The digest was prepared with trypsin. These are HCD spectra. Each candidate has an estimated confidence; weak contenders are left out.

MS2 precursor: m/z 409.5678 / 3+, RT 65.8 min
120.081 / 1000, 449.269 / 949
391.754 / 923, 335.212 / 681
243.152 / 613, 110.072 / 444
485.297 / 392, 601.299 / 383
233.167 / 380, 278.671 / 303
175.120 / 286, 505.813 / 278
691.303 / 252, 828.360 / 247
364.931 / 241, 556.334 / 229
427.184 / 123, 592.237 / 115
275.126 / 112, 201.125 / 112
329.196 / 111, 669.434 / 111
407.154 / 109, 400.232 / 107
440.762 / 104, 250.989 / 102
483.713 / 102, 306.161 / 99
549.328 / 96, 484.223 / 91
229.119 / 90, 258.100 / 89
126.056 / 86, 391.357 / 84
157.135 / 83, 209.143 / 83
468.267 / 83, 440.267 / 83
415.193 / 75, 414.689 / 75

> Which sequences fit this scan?
ESLDILAPGRR, probability 0.99

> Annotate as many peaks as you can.
y(1) (175.120), internal SL (201.125), internal LD (229.119), y(4)++ (243.152), y(5)++ (278.671), y(6)++ (335.212), y(7)++ (391.754), b(4)-H2O (427.184), y(8)-H2O++ (440.267), y(8)++ (449.269), y(4)-NH3 (468.267), y(4) (485.297), y(9)++ (505.813), y(10)++ (549.328), y(5) (556.334)

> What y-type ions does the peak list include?
y1, y4, y5, y6, y7, y8, y9 and y10.

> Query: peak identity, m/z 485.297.
Peak m/z 485.297 -> y(4): the last 4 residues (PGRR), charge 1+.

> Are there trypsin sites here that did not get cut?
Missed cleavages: 1; C-terminal to R10.

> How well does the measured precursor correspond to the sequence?
The theoretical value, m/z 409.5666, yields a relative error of +3.0 ppm.